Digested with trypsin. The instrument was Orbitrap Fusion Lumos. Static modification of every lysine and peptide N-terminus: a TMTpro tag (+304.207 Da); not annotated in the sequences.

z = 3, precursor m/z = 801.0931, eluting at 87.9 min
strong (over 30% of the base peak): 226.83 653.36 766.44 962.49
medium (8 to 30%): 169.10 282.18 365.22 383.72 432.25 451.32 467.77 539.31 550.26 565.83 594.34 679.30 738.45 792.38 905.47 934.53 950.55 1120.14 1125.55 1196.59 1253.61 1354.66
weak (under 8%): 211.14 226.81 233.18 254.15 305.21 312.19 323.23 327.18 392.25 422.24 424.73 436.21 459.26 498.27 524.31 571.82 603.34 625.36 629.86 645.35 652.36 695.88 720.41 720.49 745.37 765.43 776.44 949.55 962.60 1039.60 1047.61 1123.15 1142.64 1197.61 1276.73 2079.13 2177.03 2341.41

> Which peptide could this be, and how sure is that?
SFNIPALTGAYGIIENSSSR
Chance of being right: 0.99

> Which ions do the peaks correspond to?
m/z 436.21: y4
m/z 550.26: y5 +N
m/z 679.30: y6 +E
m/z 792.38: y7 +I
m/z 905.47: y8 +I
m/z 962.49: y9 +G
m/z 1125.55: y10 +Y
m/z 1196.59: y11 +A
m/z 1253.61: y12 +G
m/z 1354.66: y13 +T
m/z 392.25: b1 +S
m/z 539.31: b2 +F
m/z 653.36: b3 +N
m/z 766.44: b4 +I
m/z 934.53: b6 +PA
m/z 1047.61: b7 +L
m/z 625.36: a3
m/z 738.45: a4
m/z 169.10: int(PA)
m/z 211.14: int(IP)
m/z 282.18: int(IPA)
m/z 305.21: whole tag

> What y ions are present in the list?
y4, y5, y6, y7, y8, y9, y10, y11, y12 and y13.

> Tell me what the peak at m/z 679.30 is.
m/z 679.30: y6, the last 6 residues (ENSSSR), charge 1+.

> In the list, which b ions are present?
b1, b2, b3, b4, b6 and b7.

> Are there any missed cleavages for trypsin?
None present.